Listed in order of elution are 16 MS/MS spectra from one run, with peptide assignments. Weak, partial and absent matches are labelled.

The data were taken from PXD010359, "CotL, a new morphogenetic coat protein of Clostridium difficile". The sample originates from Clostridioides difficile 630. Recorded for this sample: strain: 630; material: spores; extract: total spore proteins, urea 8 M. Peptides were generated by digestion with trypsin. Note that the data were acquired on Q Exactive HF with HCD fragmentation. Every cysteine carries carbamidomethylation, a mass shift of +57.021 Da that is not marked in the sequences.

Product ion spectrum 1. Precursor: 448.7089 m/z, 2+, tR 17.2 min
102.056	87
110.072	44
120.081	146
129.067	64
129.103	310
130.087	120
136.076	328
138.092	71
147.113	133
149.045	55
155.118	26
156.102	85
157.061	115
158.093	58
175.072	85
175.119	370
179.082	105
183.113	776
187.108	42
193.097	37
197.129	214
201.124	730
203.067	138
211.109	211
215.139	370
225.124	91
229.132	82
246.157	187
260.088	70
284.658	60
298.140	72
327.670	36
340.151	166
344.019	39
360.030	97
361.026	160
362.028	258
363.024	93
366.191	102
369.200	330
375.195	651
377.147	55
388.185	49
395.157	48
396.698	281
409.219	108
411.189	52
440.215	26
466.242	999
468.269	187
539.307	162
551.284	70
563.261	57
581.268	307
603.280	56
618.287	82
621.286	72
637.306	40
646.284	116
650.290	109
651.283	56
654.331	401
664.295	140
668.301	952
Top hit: EVSDGYAR
Match confidence: very high, 99%
Formula: C37H57N11O15
Mass error: -0.3 ppm
Fragment matches: a1 (102.056); imm(Y) (136.076); y1-17 (158.093); internal SD-28 (175.072); y1 (175.119); internal VS (187.108); a2 (201.124); internal SD (203.067); b2-18 (211.109); y2-17 (229.132); y2 (246.157); internal SDG (260.088); b3-18 (298.140); y3 (409.219); y4 (466.242); y5-18 (563.261); y5 (581.268); y6-18 (650.290); y6 (668.301)
Likely also present: EIDAVGHR (2+), giving y3 (369.200); y4 (468.269); y5 (539.307); y6 (654.331)

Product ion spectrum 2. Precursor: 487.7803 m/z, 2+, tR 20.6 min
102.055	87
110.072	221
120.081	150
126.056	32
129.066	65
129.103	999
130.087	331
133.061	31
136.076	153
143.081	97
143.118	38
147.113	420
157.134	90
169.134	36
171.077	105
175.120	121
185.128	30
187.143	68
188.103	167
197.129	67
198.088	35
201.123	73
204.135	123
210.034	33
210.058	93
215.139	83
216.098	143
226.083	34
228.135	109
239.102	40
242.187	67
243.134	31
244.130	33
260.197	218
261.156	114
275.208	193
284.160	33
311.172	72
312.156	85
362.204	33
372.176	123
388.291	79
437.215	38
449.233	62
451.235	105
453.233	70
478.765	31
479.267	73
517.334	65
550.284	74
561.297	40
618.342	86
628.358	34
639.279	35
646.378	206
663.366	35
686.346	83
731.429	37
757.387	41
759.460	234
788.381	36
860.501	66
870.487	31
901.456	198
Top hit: NTLEEIKK
Match confidence: very high, 99%
Formula: C42H75N11O15
Mass error: +1.7 ppm
Fragment matches: imm(E) (102.055); y1-18 (129.103); y1-17 (130.087); y1 (147.113); a2 (188.103); b2-18 (198.088); b2 (216.098); y2 (275.208); b3-18 (311.172); b3-17 (312.156); internal LEE (372.176); y3 (388.291); precursor-17^2 (479.267); y4 (517.334); y5 (646.378); y6 (759.460); y7 (860.501)

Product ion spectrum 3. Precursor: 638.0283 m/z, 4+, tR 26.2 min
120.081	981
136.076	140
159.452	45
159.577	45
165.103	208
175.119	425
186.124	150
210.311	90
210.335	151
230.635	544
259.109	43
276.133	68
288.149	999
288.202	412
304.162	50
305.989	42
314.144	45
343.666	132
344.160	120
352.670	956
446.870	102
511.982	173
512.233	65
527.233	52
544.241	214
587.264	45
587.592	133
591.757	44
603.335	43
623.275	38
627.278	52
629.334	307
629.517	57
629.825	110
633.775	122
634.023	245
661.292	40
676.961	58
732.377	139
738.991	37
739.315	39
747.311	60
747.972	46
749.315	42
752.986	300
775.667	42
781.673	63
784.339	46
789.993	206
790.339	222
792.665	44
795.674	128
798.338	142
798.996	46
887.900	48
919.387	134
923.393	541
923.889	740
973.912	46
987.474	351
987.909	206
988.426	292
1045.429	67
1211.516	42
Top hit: not identified

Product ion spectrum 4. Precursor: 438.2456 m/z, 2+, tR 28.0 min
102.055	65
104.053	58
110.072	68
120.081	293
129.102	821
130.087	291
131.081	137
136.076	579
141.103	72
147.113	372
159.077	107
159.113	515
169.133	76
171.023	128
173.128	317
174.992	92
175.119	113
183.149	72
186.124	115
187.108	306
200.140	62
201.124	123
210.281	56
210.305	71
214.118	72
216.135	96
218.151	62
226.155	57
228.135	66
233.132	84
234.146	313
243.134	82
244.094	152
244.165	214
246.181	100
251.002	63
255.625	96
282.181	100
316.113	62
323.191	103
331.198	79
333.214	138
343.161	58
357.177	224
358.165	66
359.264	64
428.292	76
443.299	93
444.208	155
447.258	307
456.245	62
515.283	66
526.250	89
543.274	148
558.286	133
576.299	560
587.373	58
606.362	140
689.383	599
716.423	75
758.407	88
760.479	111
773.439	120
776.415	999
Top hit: VSIENVSK
Match confidence: very high, 99%
Formula: C37H66N10O14
Mass error: +0.7 ppm
Fragment matches: imm(E) (102.055); y1-18 (129.102); y1-17 (130.087); y1 (147.113); a2 (159.113); internal SI-28 (173.128); internal NV-28 (186.124); b2 (187.108); internal SI (201.124); internal NV (214.118); y2-18 (216.135); y2 (234.146); internal IE (243.134); internal EN (244.094); b3-18 (282.181); y3 (333.214); internal ENV (343.161); internal IEN (357.177); internal SIEN (444.208); y4 (447.258); internal IENV (456.245); a5 (515.283); b5-17 (526.250); b5 (543.274); y5-18 (558.286); y5 (576.299); y6 (689.383); y7-18 (758.407); y7 (776.415)

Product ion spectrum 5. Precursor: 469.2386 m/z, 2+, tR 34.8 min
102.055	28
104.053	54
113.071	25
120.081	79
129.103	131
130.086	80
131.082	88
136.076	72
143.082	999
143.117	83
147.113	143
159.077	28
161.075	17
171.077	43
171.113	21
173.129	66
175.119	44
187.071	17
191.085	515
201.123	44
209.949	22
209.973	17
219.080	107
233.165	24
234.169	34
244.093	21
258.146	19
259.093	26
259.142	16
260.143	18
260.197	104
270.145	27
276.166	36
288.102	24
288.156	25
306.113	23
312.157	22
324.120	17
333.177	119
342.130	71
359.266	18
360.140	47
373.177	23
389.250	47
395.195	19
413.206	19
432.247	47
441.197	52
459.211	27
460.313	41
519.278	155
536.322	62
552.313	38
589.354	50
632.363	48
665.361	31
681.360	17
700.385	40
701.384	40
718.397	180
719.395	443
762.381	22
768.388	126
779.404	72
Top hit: SMSISVGEK
Match confidence: high, 95%
Formula: C38H68N10O15S
Mass error: +4.3 ppm
Fragment matches: imm(E) (102.055); imm(M) (104.053); y1-18 (129.103); y1-17 (130.086); y1 (147.113); a2 (191.085); b2 (219.080); y2-18 (258.146); y5^2 (260.143); internal SIS-18 (270.145); b3-18 (288.102); internal SIS (288.156); b3 (306.113); y3 (333.177); y4 (432.247); y5 (519.278); y6 (632.363); y7-18 (701.384); y7 (719.395)

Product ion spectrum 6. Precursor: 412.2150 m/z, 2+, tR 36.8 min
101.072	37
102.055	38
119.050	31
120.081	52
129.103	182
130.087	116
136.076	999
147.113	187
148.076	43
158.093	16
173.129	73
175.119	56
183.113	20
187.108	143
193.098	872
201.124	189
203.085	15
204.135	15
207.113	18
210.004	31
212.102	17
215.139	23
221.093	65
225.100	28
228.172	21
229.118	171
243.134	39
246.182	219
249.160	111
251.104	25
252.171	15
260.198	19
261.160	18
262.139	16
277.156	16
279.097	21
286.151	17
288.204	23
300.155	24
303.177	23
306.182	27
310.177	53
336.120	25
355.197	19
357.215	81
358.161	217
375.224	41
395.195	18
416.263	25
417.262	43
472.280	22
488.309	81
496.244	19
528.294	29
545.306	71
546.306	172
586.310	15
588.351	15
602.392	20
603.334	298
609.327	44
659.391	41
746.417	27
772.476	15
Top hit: GYDLEVK
Match confidence: high, 85%
Formula: C37H58N8O13
Mass error: +3.8 ppm
Fragment matches: imm(E) (102.055); y1-18 (129.103); y1-17 (130.087); imm(Y) (136.076); y1 (147.113); a2 (193.098); internal DL-28 (201.124); internal LE-28 (215.139); b2 (221.093); y2-18 (228.172); internal DL (229.118); internal LE (243.134); y2 (246.182); internal YD-28 (251.104); internal YD (279.097); b3 (336.120); y3-18 (357.215); internal DLE (358.161); y3 (375.224); y4 (488.309); y5-17 (586.310); y5 (603.334)

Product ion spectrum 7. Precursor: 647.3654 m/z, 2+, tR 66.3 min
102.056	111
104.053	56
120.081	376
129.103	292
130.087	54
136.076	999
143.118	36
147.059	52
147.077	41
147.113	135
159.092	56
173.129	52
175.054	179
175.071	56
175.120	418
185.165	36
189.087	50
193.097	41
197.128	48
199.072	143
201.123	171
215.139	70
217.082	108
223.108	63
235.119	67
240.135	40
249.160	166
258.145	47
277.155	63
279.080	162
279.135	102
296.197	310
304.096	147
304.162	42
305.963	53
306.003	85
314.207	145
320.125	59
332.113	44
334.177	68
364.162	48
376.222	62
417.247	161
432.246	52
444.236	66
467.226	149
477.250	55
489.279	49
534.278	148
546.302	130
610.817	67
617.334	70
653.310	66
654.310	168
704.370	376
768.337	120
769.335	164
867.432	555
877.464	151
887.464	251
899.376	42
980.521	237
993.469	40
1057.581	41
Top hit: LSILYSAGSLNR
Match confidence: high, 90%
Formula: C57H96N16O18
Mass error: +5.7 ppm
Fragment matches: imm(Y) (136.076); a2 (173.129); y1 (175.120); b2 (201.123); internal GSL-18 (240.135); internal LY-28 (249.160); internal GSL (258.145); internal LY (277.155); b3-18 (296.197); b3 (314.207); y4 (489.279); y5 (546.302); y6 (617.334); y7 (704.370); y8 (867.432); y9 (980.521)

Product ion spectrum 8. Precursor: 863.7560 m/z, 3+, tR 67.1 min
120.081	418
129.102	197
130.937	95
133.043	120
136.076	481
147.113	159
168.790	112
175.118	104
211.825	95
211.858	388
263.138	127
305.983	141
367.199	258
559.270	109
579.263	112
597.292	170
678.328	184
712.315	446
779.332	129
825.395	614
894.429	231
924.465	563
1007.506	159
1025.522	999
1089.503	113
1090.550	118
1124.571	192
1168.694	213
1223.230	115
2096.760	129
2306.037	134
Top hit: VSFKESDTLTAGNDVTVIDTEYGK
Match confidence: high, 90%
Formula: C112H177N27O43
Mass error: -1.2 ppm
Fragment matches: imm(F) (120.081); y1-18 (129.102); imm(Y) (136.076); y1 (147.113); y3 (367.199); y5 (597.292); y6 (712.315); y7 (825.395); b8 (894.429); y8 (924.465); b9 (1007.506); y9 (1025.522); b10-18 (1090.550); y10 (1124.571)

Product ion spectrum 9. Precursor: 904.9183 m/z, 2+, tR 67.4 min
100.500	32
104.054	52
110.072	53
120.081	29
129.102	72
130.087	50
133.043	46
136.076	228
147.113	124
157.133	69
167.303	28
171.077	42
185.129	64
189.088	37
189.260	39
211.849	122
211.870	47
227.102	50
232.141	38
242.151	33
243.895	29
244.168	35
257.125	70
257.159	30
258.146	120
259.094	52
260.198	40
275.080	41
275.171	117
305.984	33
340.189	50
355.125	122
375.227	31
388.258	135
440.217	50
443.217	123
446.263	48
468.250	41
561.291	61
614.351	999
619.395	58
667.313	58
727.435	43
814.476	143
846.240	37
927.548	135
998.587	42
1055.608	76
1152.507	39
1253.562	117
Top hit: STMCNCGALSIPELQK
Match confidence: very high, 99%
Formula: C73H125N21O26S3
Mass error: -2.6 ppm
Fragment matches: imm(M) (104.054); y1-18 (129.102); y1-17 (130.087); imm(C(cam)) (133.043); y1 (147.113); internal AL-28 (157.133); b2-18 (171.077); internal AL (185.129); b2 (189.088); internal PE (227.102); internal LQ (242.151); y2-18 (257.159); y2-17 (258.146); internal CN (275.080); y2 (275.171); internal IPE (340.189); y3 (388.258); y5 (614.351); y6 (727.435); y8 (927.548); y9 (998.587); y10 (1055.608)

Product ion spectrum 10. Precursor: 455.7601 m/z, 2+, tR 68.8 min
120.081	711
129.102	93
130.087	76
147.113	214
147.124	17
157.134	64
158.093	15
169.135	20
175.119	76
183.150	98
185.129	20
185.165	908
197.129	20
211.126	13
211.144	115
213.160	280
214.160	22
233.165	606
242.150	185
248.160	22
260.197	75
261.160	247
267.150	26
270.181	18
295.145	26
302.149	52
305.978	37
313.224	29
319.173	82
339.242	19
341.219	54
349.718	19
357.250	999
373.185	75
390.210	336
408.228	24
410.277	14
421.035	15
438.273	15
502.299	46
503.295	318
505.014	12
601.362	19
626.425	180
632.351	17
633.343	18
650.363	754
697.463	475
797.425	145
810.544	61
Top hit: LFFIAGSR
Match confidence: very high, 98%
Formula: C44H67N11O10
Mass error: -1.7 ppm
Fragment matches: imm(F) (120.081); internal IA-28 (157.134); y1-17 (158.093); y1 (175.119); internal IA (185.129); a2 (233.165); internal IAG (242.150); b2 (261.160); internal FF-28 (267.150); internal FF (295.145); y3-17 (302.149); y3 (319.173); y4-17 (373.185); y4 (390.210); b3 (408.228); y5 (503.295); y6-18 (632.351); y6-17 (633.343); y6 (650.363); y7 (797.425)

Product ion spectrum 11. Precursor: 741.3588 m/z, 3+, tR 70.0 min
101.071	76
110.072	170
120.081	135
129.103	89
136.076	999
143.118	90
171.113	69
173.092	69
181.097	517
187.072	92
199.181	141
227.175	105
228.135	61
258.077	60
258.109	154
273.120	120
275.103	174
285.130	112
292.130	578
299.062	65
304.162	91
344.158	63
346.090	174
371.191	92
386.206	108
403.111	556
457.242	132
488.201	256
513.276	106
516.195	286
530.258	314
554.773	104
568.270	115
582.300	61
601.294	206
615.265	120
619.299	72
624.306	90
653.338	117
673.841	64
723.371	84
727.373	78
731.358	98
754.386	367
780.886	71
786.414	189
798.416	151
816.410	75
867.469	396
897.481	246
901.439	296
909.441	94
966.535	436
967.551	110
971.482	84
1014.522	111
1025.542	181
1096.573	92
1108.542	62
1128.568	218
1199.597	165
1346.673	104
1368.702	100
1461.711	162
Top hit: none found

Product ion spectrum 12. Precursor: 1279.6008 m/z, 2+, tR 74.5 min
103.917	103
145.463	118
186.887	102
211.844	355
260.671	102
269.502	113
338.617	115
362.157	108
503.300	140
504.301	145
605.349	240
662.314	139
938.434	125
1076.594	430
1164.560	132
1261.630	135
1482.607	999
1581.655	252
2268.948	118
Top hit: KIGTFETSIVPEEDCCSVFSPR
Match confidence: low, 60%
Fragment matches: y5 (605.349); b10 (1076.594); y12 (1482.607); y13 (1581.655)

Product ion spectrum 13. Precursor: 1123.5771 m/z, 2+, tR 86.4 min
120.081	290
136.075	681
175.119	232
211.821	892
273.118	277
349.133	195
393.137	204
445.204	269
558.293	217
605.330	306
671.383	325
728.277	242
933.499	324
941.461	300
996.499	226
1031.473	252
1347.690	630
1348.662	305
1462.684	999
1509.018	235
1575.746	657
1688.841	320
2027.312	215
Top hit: ATSGQIILDGEDITNLSITER
Match confidence: high, 90%
Formula: C94H160N26O37
Mass error: -1.8 ppm
Fragment matches: y1 (175.119); internal SGQ (273.118); b5 (445.204); b6 (558.293); y5 (605.330); b7 (671.383); y8 (933.499); y12 (1347.690); y13 (1462.684); y15 (1688.841)

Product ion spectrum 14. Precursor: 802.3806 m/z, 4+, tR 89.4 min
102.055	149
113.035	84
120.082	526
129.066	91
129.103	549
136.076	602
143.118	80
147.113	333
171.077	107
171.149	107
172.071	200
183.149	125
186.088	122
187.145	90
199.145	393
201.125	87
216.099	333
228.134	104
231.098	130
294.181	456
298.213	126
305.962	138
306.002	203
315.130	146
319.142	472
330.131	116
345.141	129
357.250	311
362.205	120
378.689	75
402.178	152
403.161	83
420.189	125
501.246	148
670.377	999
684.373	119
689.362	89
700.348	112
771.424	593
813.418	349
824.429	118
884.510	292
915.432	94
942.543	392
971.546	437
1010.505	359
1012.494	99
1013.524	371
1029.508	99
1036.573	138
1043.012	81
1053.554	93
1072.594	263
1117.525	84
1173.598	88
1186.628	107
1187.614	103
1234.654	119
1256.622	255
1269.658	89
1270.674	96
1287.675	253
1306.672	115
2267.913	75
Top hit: TNEM(ox)TDSNIKNITEETLNETVEFKDFK
Match confidence: high, 90%
Formula: C136H216N34O53S
Mass error: -1.2 ppm
Fragment matches: imm(E) (102.055); imm(F) (120.082); y1-18 (129.103); y1 (147.113); b2 (216.099); y2 (294.181); b3 (345.141); y5 (684.373); y6 (813.418); y15^2 (915.432); y8 (1013.524); y10 (1256.622)

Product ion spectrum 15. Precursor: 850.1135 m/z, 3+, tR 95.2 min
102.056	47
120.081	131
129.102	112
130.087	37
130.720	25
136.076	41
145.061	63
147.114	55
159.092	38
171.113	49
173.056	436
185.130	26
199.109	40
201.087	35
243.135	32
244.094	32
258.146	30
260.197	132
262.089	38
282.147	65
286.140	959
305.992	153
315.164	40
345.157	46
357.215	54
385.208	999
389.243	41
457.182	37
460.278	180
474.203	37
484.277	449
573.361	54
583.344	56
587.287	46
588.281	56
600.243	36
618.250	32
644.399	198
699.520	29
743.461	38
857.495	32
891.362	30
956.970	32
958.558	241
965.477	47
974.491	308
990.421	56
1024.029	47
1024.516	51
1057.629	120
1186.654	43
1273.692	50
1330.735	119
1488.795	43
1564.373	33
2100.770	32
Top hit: no confident match

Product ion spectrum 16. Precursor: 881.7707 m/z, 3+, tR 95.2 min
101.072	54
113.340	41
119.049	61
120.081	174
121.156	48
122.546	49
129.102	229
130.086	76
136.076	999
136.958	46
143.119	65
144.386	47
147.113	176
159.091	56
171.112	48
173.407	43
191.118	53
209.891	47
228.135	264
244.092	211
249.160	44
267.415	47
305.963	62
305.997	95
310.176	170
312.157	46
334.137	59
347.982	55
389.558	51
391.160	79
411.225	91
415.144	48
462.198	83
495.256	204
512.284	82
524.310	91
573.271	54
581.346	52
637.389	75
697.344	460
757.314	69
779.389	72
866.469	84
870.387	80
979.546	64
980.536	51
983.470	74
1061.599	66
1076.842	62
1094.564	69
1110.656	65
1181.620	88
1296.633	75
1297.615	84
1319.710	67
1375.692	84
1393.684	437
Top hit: no reliable match